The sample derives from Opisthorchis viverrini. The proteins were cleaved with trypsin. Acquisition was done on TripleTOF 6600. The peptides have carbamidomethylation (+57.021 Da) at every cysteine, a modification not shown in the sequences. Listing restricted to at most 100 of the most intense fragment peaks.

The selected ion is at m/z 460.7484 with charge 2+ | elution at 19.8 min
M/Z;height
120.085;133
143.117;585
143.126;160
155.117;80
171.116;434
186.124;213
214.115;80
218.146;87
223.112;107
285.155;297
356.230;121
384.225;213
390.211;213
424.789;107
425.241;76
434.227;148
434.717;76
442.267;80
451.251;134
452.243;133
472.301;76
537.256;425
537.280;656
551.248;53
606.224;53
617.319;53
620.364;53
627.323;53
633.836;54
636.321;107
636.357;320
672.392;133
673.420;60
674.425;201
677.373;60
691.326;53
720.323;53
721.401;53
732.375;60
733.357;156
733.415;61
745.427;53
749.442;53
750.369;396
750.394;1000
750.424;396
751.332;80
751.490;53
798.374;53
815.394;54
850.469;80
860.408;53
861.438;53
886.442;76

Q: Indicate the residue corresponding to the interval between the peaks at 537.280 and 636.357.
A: Taking the difference yields 99.077, in agreement with valine (V), residue mass 99.068.

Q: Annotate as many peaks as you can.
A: 390.21 = y3, 537.28 = y4, 636.36 = y5, 750.39 = y6, 425.24 = y7²⁺, 171.12 = b2, 285.16 = b3, 384.23 = b4, 732.38 = y6-H2O, 733.36 = y6-NH3, 627.32 = b6-H2O, 143.12 = a2, 356.23 = a4, 452.24 = parent-NH3²⁺

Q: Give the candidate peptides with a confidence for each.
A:
  AVNVFNTR - 98%

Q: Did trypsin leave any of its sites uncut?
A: Zero.

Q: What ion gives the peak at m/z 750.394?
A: At m/z 750.394: y6, corresponding to the last 6 residues (NVFNTR), charge 1+.

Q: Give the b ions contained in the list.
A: b2, b3 and b4.